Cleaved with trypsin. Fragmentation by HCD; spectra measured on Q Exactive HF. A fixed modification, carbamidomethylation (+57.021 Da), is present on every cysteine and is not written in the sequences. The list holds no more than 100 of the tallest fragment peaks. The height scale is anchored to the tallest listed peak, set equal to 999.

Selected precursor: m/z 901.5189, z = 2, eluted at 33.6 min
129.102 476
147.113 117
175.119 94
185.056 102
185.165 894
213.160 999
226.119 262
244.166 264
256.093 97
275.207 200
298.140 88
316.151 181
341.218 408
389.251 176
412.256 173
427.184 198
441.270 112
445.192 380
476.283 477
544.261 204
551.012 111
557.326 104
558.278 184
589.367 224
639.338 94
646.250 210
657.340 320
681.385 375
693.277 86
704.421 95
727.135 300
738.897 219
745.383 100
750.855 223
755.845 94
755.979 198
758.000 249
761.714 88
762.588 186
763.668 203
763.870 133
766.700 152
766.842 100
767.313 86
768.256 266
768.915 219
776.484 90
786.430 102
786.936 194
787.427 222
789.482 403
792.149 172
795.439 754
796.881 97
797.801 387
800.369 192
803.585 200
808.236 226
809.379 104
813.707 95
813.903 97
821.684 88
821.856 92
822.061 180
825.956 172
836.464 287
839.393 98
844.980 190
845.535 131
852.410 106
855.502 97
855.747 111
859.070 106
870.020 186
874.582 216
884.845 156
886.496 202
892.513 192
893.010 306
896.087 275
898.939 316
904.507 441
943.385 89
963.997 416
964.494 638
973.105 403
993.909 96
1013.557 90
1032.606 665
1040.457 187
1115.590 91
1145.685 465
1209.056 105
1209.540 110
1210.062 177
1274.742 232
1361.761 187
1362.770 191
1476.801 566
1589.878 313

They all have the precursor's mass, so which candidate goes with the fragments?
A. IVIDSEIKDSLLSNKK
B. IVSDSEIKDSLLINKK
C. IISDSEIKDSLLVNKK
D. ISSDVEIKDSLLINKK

IVIDSEIKDSLLSNKK, option A.

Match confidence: firm, 99%
Ions assigned: y1 +K = 147.113, y2 +K = 275.207, y3 +N = 389.251, y4 +S = 476.283, y5 +L = 589.367, y7 +SL = 789.482, y8 +D = 904.507, y9 +K = 1032.606, y10 +I = 1145.685, y11 +E = 1274.742, y12 +S = 1361.761, y12++ = 681.385, y13 +D = 1476.801, y13++ = 738.897, y14 +I = 1589.878, y14++ = 795.439, y15++ +V = 844.980, b2 +IV = 213.160, b4 +ID = 441.270, b6 +SE = 657.340, b9 +IKD = 1013.557, y1-H2O = 129.102, y8-H2O = 886.496, y14-H2O++ = 786.430, y14-NH3++ = 786.936, y15-NH3++ = 836.464, b6-H2O = 639.338, a2 = 185.165, precursor-H2O++ = 892.513, precursor-NH3++ = 893.010, int(IDS-H2O) = 298.140, int(IDS) = 316.151, int(IDSE) = 445.192, y12 iso1 = 1362.770